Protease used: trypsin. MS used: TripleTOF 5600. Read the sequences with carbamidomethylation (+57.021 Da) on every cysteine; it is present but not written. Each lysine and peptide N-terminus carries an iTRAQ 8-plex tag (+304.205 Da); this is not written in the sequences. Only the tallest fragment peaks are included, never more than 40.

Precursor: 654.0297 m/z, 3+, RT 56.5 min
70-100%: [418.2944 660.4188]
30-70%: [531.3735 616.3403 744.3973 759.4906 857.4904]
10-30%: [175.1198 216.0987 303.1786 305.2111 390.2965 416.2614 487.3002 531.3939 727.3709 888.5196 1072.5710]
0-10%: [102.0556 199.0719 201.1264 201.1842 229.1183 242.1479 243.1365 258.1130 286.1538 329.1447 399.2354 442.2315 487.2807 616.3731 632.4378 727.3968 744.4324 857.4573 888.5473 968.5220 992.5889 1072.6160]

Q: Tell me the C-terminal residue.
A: It is arginine (R).

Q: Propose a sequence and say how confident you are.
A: ILEVESQLQEALQR
Match confidence: 99%

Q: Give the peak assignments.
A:
  102.0556 immonium E
  175.1198 y1
  216.0987 internal SQ
  229.1183 internal EV
  242.1479 internal QL
  286.1538 y2-NH3
  303.1786 y2
  305.2111 tag ion
  329.1447 internal QEA
  390.2965 a1
  399.2354 y3-NH3
  416.2614 y3
  418.2944 b1
  442.2315 internal LQEA
  487.3002 y4
  531.3735 b2
  616.3403 y5
  632.4378 a3
  660.4188 b3
  727.3709 y6-NH3
  744.3973 y6
  759.4906 b4
  857.4904 y7
  888.5473 b5
  968.5220 y8-NH3
  1072.5710 y9

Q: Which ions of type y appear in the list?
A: y1, y2, y3, y4, y5, y6, y7 and y9.

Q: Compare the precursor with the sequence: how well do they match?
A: Compared with the calculated m/z (654.0387), the error amounts to -13.8 ppm.

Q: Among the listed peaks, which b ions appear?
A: b1, b2, b3, b4 and b5.

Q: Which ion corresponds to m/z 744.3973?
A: What appears at m/z 744.3973 is y6, namely the last 6 residues (QEALQR), charge 1+.